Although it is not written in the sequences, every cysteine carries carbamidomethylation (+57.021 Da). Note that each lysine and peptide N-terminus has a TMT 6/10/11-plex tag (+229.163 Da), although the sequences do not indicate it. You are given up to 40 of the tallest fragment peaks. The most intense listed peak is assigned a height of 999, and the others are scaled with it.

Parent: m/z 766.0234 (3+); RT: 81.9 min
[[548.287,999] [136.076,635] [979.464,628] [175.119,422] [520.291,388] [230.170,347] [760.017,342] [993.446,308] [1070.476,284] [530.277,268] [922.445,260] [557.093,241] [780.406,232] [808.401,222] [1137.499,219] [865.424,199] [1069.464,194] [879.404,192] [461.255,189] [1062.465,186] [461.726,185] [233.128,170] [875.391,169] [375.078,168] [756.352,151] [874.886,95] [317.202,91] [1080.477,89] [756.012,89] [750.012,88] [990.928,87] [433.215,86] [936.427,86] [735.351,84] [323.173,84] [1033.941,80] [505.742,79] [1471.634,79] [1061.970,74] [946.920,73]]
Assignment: SSGSPYGGGYGSGGGSGGYGSRR (0.90)
Modifications: only the fixed ones; Molecular formula: C92[13C]4H143N30[15N]O35; Calculated monoisotopic mass: 2295.0467 Da; Precursor mass error: +0.7 ppm; Backbone bonds with an ion: 10 of 22; Taxon: Homo sapiens; Precursor neutral mass: 2295.048 Da; Order not fixed by the main ion series: P5-Y6, Y10-S12, G13-R22
Peaks accounted for: y1 (175.119), y11^2 (505.742), y19^2 (874.886), y21^2 (946.920), b1 (317.202), b3 (461.255), b4 (548.287), b6 (808.401), b7 (865.424), b8 (922.445), b9 (979.464), y7-NH3 (735.351), y9-NH3 (879.404), y10-NH3 (936.427), y11-NH3 (993.446), y12-NH3 (1080.477), y13-NH3 (1137.499), y17-NH3 (1471.634), b4-H2O (530.277), a4 (520.291), a6 (780.406), p-H2O^3 (760.017), immonium Y (136.076), cleaved tag (230.170), y19^2 M+1 (875.391)

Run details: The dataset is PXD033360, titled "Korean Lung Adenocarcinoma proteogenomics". Taxonomy: Homo sapiens. Conditions of this sample: material: lung tissue; clinical group: never-smoker lung adenocarcinoma without EGFR or ALK alteration; extract: tryptic peptides, high-pH reversed-phase fraction, global proteome; fraction: 10. The protease here was trypsin. Acquired on Q Exactive with HCD.